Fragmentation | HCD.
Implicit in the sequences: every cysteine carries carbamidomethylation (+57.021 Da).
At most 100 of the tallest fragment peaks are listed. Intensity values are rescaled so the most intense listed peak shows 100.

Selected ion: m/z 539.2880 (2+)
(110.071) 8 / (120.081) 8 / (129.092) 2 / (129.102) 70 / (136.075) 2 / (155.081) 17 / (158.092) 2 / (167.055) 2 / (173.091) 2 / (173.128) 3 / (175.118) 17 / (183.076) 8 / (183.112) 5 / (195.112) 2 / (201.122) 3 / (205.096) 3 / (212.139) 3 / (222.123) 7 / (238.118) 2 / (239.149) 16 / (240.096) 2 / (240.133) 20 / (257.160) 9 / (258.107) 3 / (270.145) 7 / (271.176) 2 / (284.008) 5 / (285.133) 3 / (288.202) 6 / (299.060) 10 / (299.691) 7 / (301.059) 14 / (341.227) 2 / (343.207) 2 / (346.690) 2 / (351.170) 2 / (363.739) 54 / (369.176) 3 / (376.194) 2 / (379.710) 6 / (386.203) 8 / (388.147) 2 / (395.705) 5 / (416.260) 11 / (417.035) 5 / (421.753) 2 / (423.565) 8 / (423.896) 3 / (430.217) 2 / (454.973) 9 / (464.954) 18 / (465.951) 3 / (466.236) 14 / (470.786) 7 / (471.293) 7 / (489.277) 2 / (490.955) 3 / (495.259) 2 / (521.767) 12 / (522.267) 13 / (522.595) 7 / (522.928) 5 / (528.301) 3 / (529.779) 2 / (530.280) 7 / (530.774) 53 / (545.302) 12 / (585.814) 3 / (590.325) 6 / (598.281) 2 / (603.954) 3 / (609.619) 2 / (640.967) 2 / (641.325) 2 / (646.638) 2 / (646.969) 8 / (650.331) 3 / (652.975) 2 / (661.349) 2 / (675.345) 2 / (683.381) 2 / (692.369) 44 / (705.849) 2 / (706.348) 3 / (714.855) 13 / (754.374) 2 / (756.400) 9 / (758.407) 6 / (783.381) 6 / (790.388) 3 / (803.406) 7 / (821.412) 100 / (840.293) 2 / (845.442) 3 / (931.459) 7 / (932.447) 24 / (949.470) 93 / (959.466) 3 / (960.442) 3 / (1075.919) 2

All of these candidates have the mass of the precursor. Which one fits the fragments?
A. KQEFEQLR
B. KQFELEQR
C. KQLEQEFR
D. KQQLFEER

Choose A, KQEFEQLR.

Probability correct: 99%
Matched peaks: 120.08 is immonium F, 158.09 is y1-NH3, 175.12 is y1, 239.15 is b2-H2O, 240.10 is internal QE-H2O, 240.13 is b2-NH3, 257.16 is b2, 258.11 is internal QE, 271.18 is y2-NH3, 288.20 is y2, 346.69 is y5²⁺, 369.18 is b3-NH3, 386.20 is b3, 416.26 is y3, 466.24 is y7-H2O²⁺, 530.28 is p-H2O²⁺, 530.77 is p-NH3²⁺, 545.30 is y4, 675.35 is y5-NH3, 692.37 is y5, 803.41 is y6-H2O, 821.41 is y6, 931.46 is y7-H2O, 932.45 is y7-NH3, 949.47 is y7